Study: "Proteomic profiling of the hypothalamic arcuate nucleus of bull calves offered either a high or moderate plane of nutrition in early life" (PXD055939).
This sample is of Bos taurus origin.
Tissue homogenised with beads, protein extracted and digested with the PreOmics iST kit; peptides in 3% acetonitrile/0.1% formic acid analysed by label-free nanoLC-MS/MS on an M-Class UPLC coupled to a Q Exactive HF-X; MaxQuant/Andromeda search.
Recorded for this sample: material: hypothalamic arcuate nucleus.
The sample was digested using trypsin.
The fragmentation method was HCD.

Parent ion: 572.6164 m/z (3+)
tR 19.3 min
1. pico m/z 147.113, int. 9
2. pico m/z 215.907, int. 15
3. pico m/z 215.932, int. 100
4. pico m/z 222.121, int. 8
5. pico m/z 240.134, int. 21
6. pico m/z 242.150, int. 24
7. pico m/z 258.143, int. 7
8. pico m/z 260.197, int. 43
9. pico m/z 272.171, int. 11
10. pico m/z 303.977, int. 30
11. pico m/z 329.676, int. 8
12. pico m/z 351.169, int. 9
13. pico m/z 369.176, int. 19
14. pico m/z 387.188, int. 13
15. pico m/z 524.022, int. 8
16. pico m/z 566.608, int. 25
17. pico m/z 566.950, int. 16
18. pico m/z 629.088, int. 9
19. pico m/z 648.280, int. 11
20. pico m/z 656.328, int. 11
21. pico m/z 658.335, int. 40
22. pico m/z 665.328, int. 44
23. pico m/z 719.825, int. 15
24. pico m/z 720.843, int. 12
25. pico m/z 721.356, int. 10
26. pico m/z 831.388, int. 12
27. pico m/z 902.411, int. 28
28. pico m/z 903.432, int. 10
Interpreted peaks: 147.113 y1, 240.134 b2-18, 258.143 b2, 260.197 y2, 329.676 y6(2+), 369.176 b3-18, 387.188 b3, 566.608 precursor-18(3+), 566.950 precursor-17(3+), 656.328 y12-18(2+), 658.335 y6, 665.328 y12(2+), 719.825 b13-18(2+), 720.843 y13-18(2+)
Top hit: EKEPETESKPGEDLK (0.90)
Modifications: none
Formula: C72H118N18O30
Monoisotopic mass: 1714.8261 Da
Precursor error: +0.7 ppm
Backbone bonds with an ion: 5 of 14
Taxon: Bos taurus
Measured neutral mass: 1714.827 Da
Order not fixed by the main ion series: E1-K2, P4-K9, P10-D13